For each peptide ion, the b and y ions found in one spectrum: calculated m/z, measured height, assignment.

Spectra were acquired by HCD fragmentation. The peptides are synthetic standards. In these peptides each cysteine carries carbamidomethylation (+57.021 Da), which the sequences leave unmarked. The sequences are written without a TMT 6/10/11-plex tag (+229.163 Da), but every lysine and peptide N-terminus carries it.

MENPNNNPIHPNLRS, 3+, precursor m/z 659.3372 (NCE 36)
106.05	1	y1
262.15	3	y2
293.67	2	y5 2+
361.21	10	b1
362.20	22	y6 2+
375.24	2	y3
467.27	10	y8 2+
489.28	6	y4
490.25	20	b2
586.33	100	y5
604.30	95	b3
701.35	4	b4
723.39	58	y6
815.39	17	b5
836.47	13	y7
929.43	14	b6
933.53	35	y8
1043.48	21	b7
1047.57	6	y9
1161.61	6	y10
1253.61	2	b9

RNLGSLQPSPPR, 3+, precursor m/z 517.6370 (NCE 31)
175.12	6	y1
250.66	4	b2 2+
277.16	17	y5 2+
335.71	4	b4 2+
369.22	15	y3
379.23	8	b5 2+
435.77	15	b6 2+
456.26	8	y4
499.80	100	b7 2+
548.33	4	b8 2+
553.31	96	y5
591.84	25	b9 2+
640.37	2	b10 2+
681.37	10	y6
688.90	2	b11 2+
757.45	4	b5
794.45	2	y7
870.54	10	b6
998.59	10	b7

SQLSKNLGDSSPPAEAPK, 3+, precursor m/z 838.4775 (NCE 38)
237.17	1	y2 2+
317.20	12	b1
376.28	17	y1
421.25	9	y6 2+
445.26	11	b2
469.78	44	y7 2+
473.33	100	y2
501.82	8	b5 2+
544.37	33	y3
558.34	9	b3
558.84	19	b6 2+
615.38	10	b7 2+
643.90	7	b8 2+
645.38	5	b4
673.41	12	y4
701.41	68	b9 2+
744.45	12	y5
744.92	19	b10 2+
788.44	29	b11 2+
836.97	4	b12 2+
841.50	25	y6
921.01	3	b14 2+
938.55	28	y7
978.54	2	y15 2+
985.53	6	b15 2+
1002.63	2	b5
1021.05	3	b16 2+
1025.58	3	y8
1112.61	6	y9
1116.68	3	b6
1227.64	1	y10
1229.76	2	b7
1284.66	2	y11
1397.75	1	y12
1401.81	5	b9
1488.84	2	b10
1575.87	3	b11

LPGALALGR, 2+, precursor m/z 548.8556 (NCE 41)
175.12	26	y1
232.14	6	y2
343.25	47	b1
345.22	4	y3
377.73	2	y8 2+
416.26	6	y4
497.33	5	b3
529.35	3	y5
568.37	26	b4
600.38	4	y6
657.40	12	y7
681.45	21	b5
752.49	17	b6
754.46	100	y8
865.57	2	b7

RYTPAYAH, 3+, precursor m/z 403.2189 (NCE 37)
156.08	100	y1
193.64	5	b1 2+
227.11	15	y2
279.64	4	y5 2+
325.69	11	b3 2+
374.22	8	b4 2+
390.18	3	y3
409.74	49	b5 2+
461.21	3	y4
491.27	17	b6 2+
526.79	3	b7 2+
558.27	3	y5
650.38	4	b3
747.44	5	b4
818.47	27	b5
981.54	5	b6

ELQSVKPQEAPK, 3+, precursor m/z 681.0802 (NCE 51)
237.17	1	y2 2+
359.21	100	b1
376.28	34	y1
472.30	44	b2
473.33	78	y2
544.37	19	y3
572.36	20	b6 2+
600.36	55	b3
673.41	6	y4
687.39	42	b4
785.47	4	y10 2+
786.46	10	b5
801.47	2	y5
898.52	7	y6

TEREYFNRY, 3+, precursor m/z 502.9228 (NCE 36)
182.08	8	y1
300.15	2	y4 2+
308.68	31	b3 2+
331.22	21	b1
338.18	5	y2
373.21	22	b4 2+
452.23	38	y3
454.74	28	b5 2+
460.26	44	b2
524.25	17	y7 2+
528.27	29	b6 2+
585.29	64	b7 2+
588.78	10	y8 2+
599.29	100	y4
762.36	48	y5
891.40	37	y6
908.47	3	b5
1169.58	2	b7